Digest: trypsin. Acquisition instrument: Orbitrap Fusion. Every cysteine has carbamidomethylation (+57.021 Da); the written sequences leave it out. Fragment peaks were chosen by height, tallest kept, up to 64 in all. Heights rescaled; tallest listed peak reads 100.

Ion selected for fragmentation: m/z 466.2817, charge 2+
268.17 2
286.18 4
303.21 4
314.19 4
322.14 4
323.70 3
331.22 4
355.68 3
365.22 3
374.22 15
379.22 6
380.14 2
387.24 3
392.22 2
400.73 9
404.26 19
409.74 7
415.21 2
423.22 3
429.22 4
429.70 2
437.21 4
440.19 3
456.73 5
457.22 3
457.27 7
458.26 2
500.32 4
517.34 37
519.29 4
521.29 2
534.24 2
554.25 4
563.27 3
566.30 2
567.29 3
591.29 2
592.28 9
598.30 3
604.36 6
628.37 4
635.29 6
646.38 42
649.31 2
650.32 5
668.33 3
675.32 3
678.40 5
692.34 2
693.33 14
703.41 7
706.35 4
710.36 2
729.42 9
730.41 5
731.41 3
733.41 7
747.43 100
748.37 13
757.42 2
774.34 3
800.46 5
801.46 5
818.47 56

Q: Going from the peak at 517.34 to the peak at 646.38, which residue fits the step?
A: With a residue mass of 129.04, glutamate (E) matches the gap of 129.04.

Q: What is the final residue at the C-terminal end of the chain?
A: Residue: arginine (R).

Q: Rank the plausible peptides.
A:
  LATELTKR | 95%

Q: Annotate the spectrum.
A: 268.17 (b3-H2O), 303.21 (y2), 323.70 (y5++), 365.22 (y6-H2O++), 374.22 (y6++), 387.24 (y3-NH3), 400.73 (y7-H2O++), 404.26 (y3), 409.74 (y7++), 415.21 (b4), 457.27 (p-H2O++), 500.32 (y4-NH3), 517.34 (y4), 628.37 (y5-H2O), 646.38 (y5), 729.42 (y6-H2O), 730.41 (y6-NH3), 747.43 (y6), 800.46 (y7-H2O), 818.47 (y7)

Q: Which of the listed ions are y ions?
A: y2, y3, y4, y5, y6 and y7.

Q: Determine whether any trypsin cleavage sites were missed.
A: It contains 1, located after K7.

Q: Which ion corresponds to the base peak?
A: Ion: y6. m/z: 747.43. Corresponds to the last 6 residues (TELTKR), charge 1+.